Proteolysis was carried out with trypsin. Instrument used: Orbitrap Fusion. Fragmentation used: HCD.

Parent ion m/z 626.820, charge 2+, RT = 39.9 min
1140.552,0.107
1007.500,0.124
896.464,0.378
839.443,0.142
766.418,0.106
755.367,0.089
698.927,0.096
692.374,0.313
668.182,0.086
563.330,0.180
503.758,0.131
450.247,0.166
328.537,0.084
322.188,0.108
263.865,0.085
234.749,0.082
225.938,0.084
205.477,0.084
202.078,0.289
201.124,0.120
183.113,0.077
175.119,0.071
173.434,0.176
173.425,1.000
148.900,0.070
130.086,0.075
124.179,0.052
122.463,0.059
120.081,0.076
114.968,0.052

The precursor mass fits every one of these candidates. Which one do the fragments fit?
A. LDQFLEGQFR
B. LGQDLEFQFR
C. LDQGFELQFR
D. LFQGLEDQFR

Selected: C, LDQGFELQFR. Match counts for b and y ions: 4 for A, 4 for B, 7 for C and 3 for D.

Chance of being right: 0.99
Fragment ions: 896.464 [y7], 692.374 [y5], 563.330 [y4], 450.247 [y3], 839.443 [y6], 503.758 [y8-H2O++], 1007.500 [y8-NH3], 201.124 [a2], 322.188 [y2], 120.081 [immonium F], 175.119 [y1]